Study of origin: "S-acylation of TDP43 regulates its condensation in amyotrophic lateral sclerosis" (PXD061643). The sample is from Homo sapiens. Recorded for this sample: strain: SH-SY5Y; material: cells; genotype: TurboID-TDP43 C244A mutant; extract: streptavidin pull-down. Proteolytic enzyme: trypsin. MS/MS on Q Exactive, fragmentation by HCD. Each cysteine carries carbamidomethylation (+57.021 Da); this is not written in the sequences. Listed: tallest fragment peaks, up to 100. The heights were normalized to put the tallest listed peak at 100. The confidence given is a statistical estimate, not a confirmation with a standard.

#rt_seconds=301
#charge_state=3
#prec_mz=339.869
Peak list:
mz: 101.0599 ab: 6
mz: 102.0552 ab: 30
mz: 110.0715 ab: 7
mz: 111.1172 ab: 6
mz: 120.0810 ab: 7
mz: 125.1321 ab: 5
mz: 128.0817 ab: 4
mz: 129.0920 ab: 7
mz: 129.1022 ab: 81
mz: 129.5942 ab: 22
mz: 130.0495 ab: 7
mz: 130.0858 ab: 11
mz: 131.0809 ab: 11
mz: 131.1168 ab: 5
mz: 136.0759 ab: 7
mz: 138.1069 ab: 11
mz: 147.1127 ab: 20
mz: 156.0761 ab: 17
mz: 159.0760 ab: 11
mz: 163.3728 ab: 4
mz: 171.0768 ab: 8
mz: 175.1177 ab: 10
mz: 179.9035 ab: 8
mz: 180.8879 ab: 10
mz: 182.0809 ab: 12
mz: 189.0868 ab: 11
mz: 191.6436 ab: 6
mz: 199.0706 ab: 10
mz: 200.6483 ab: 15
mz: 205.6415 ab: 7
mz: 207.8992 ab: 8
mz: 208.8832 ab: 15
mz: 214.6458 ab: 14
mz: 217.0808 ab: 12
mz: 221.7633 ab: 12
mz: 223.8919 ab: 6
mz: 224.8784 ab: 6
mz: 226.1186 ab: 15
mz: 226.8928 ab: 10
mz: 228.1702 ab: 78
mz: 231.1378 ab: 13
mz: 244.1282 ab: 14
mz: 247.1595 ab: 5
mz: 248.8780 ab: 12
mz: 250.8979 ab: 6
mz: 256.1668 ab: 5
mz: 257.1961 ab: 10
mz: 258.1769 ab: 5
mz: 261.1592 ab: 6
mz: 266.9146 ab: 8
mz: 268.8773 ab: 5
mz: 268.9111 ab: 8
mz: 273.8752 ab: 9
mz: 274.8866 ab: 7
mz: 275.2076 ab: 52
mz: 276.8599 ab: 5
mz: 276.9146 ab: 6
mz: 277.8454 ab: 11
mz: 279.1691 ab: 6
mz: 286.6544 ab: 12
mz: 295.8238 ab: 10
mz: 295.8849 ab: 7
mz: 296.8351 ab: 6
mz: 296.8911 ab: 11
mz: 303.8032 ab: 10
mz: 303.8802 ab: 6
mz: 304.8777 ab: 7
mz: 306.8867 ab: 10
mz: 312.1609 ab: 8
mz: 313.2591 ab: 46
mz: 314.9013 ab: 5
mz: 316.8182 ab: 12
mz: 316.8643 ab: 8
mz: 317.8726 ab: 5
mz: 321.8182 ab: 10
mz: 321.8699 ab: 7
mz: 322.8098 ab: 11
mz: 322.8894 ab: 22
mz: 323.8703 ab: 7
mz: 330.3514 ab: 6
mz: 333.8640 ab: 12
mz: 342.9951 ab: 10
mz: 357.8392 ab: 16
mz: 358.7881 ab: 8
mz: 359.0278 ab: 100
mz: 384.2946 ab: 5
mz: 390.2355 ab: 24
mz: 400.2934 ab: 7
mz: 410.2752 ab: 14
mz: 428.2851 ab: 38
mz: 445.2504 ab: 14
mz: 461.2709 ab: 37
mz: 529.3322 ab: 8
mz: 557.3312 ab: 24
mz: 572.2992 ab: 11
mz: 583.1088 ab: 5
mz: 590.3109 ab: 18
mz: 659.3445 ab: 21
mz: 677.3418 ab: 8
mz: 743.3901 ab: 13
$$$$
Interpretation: GK(me3)ISEADKK
Reliability: fairly confident
PTMs: trimethylation on K2
Bonds covered: 7 of 8
Protein match: Heat shock 70 kDa protein 1A (HSPA1A, P0DMV8)
Residues: 560-568
Protein's organism: Homo sapiens
Order not shown by the fragments: G1-K2
What each peak is:
- 147.1127: y1
- 275.2076: y2
- 138.1069: y2++
- 390.2355: y3
- 461.2709: y4
- 231.1378: y4++
- 590.3109: y5
- 677.3418: y6
- 228.1702: b2
- 428.2851: b4
- 214.6458: b4++
- 557.3312: b5
- 279.1691: b5++
- 743.3901: b7
- 129.1022: y1-H2O
- 130.0858: y1-NH3
- 257.1961: y2-H2O
- 258.1769: y2-NH3
- 129.5942: y2-NH3++
- 572.2992: y5-H2O
- 286.6544: y5-H2O++
- 659.3445: y6-H2O
- 410.2752: b4-H2O
- 205.6415: b4-H2O++
- 313.2591: a3
- 400.2934: a4
- 529.3322: a5
- 333.8640: parent-H2O+++
- 102.0552: imm(E)